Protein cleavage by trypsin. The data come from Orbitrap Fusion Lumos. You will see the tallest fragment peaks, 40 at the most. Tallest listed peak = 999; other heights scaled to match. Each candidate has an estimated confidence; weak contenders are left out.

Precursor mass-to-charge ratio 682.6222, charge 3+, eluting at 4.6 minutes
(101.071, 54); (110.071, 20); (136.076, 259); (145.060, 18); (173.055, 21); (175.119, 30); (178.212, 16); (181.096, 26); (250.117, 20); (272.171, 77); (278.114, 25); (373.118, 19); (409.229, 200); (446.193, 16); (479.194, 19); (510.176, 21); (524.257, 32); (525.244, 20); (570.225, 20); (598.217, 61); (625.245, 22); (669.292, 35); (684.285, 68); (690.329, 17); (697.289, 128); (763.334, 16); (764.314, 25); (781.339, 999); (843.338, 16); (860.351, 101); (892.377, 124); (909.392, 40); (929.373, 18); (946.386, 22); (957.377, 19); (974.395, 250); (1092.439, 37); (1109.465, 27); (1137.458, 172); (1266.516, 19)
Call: DGSSNHVYNYQPC[Carbamidomethyl]DHPR (confidence 99%)
Theoretical neutral mass: 2044.8446 Da
Explained intensity: 92%
Ions assigned: 101.071 imm Q, 110.071 imm H, 136.076 imm Y, 145.060 a(2), 173.055 b(2), 175.119 y(1), 250.117 YN-28 internal, 272.171 y(2), 278.114 YN internal, 373.118 PC[Carbamidomethyl]D internal, 409.229 y(3), 446.193 y(7)-18^2, 510.176 PC[Carbamidomethyl]DH internal, 524.257 y(4), 570.225 a(6), 598.217 b(6), 669.292 a(7), 684.285 y(5), 697.289 b(7), 763.334 y(6)-18, 764.314 y(6)-17, 781.339 y(6), 860.351 b(8), 892.377 y(7)-17, 909.392 y(7), 974.395 b(9), 1109.465 a(10), 1137.458 b(10)